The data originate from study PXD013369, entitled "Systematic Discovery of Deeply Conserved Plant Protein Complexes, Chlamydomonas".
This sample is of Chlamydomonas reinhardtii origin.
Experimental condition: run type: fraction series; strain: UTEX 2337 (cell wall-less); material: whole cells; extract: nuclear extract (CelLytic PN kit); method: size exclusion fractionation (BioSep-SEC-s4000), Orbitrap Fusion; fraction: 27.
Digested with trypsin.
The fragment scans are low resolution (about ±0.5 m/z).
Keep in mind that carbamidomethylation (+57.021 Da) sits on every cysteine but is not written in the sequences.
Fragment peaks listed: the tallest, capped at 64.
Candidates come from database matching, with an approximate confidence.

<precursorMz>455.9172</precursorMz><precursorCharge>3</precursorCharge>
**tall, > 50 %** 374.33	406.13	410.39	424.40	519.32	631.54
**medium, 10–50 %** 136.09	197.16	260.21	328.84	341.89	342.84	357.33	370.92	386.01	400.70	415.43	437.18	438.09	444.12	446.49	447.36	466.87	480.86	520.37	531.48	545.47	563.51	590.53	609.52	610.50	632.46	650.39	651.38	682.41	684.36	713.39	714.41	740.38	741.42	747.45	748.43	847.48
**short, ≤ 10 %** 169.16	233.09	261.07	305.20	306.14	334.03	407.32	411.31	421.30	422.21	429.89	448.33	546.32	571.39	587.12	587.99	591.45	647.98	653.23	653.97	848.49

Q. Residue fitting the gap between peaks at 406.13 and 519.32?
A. Gap of 113.19 observed, consistent with residue mass 113.08 for leucine or isoleucine (L/I).

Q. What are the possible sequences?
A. ADLRDLYITSAK [99%]

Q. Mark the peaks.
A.
305.20: y3
406.13: y4
519.32: y5
260.21: y5++
682.41: y6
341.89: y6++
590.53: y10++
647.98: y11++
571.39: b5
684.36: b6
847.48: b7
424.40: b7++
480.86: b8++
531.48: b9++
169.16: b2-H2O
415.43: b7-H2O++
136.09: Imm-Y
407.32: y4 isotope
520.37: y5 isotope
848.49: b7 isotope